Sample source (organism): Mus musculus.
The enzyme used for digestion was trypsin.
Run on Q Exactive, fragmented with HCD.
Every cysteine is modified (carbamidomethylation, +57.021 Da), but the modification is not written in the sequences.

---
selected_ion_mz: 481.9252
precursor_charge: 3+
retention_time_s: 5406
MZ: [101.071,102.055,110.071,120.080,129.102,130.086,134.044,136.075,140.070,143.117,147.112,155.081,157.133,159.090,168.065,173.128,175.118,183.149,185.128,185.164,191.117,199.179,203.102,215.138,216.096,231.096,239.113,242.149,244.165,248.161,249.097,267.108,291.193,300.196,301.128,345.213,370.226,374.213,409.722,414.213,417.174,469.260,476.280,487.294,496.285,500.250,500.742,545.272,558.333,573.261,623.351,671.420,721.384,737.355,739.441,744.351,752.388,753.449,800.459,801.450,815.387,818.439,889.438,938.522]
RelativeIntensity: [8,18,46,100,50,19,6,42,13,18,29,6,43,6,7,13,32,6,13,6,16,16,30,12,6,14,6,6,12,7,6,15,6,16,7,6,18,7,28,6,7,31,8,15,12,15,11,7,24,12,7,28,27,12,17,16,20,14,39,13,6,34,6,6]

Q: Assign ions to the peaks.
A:
y_1 +R	175.118
y_3 +QA	374.213
y_4 +L	487.294
y_5 +A	558.333
y_6 +L	671.420
y_7 +E	800.459
y_8 2+ +H	469.260
b_2 +TE	231.096
a_2	203.102
int(LYH)	414.213
imm. Q	101.071
imm. E	102.055
imm. H	110.071
imm. Y	136.075

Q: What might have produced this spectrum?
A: TELYHELALQAR, probability 99%

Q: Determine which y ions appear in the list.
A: y1, y3, y4, y5, y6, y7 and y8.